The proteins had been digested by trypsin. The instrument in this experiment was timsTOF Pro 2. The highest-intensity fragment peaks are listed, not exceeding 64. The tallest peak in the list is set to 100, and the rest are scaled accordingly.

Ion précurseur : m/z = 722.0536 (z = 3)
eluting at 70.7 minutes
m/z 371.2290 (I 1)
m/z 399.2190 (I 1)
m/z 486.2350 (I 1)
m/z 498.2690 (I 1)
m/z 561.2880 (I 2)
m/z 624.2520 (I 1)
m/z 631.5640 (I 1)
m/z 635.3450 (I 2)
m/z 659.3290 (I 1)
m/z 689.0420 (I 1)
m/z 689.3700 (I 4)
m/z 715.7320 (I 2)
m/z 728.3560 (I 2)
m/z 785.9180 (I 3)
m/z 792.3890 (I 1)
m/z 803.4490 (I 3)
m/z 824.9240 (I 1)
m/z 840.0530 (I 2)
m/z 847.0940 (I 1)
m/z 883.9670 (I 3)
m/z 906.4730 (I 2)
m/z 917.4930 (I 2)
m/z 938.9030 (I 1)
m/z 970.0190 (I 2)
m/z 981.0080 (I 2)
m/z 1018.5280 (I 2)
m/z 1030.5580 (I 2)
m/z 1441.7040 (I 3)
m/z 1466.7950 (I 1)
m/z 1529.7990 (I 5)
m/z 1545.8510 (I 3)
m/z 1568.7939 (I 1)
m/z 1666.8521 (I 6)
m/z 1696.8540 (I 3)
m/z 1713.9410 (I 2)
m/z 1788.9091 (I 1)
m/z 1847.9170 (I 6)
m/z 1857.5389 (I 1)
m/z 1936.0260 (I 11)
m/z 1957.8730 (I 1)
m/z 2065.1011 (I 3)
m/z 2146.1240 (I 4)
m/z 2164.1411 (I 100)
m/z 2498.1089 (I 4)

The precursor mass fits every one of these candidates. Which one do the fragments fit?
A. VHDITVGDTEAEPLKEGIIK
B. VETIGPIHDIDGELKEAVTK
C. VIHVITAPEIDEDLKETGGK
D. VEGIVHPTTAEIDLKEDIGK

D, which is VEGIVHPTTAEIDLKEDIGK.

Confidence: confident, 99%
Fragment matches: y5 561.2880 | y6 689.3700 | y8 917.4930 | y9 1030.5580 | y14 1529.7990 | y15 1666.8521 | y18 1936.0260 | y19 2065.1011 | b4 399.2190 | b6 635.3450 | b17 1847.9170 | b18(2+) 981.0080 | y15-18(2+) 824.9240 | a4 371.2290 | precursor 2164.1411